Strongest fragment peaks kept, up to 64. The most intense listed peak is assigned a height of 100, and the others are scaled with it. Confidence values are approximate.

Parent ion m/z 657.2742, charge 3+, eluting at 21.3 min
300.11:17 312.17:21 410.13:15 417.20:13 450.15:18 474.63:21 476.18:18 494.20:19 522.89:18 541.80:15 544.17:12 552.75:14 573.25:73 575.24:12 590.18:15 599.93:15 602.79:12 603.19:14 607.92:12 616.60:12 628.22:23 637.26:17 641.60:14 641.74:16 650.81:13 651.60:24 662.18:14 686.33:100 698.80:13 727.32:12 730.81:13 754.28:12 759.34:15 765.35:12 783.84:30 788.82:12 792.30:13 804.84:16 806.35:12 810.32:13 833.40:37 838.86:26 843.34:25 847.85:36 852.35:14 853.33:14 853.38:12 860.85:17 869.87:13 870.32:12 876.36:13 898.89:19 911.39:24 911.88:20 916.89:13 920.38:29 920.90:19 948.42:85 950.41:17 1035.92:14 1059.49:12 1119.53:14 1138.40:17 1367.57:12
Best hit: MTENC[+57.0215]NTK[+43.0058]DFLTC[+57.0215]HR (80%); else [+43.0058]-MTENC[+57.0215]NTKDFLTC[+57.0215]HR (5%)
Measured neutral mass: 1968.801 Da
Peak annotations for the first candidate:
312.17,y2
573.25,y4
686.33,y5
833.40,y6
417.20,y6²⁺
948.42,y7
1119.53,y8
804.84,y12²⁺
476.18,b4
860.85,y13-NH3²⁺
651.60,parent-NH3³⁺

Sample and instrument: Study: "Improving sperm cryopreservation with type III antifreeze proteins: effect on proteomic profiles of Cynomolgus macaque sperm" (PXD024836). Experimental condition: organism: Macaca fascicularis; material: sperm. Protein cleavage by trypsin. Which instrument? timsTOF Pro.